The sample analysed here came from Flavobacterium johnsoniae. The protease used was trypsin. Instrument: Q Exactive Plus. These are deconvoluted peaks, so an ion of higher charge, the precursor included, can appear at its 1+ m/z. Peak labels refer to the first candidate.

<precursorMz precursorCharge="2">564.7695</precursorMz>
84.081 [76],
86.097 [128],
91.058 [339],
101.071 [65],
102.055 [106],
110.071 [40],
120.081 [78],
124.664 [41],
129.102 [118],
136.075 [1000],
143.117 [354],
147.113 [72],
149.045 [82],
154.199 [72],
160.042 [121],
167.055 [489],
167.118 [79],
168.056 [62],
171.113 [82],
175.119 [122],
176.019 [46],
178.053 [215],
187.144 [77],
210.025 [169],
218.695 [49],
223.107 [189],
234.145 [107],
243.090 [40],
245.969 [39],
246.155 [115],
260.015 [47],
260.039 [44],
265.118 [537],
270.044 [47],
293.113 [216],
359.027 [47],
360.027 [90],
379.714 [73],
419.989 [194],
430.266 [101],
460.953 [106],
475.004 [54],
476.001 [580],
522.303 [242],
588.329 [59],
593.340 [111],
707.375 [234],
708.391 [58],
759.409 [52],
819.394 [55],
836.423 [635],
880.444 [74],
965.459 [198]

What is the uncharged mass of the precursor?
1127.524 Da [(m/z − 1.00728) × 2].

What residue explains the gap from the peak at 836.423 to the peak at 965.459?
Observed difference: 129.036. Matching residue: glutamate (E). Residue mass: 129.043.

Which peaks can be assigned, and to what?
y1: 175.119
y2: 246.155
y4: 522.303
y5: 593.340
y6: 707.375
y7: 836.423
y8: 965.459
b2: 293.113
y7-NH3: 819.394
a2: 265.118
L/I immonium: 86.097
E immonium: 102.055
Y immonium: 136.075

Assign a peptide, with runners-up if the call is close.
{"YEENAYLAR": "99%"}

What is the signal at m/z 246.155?
m/z 246.155, ion y2, the last 2 residues (AR), charge 1+.

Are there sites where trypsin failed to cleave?
None present.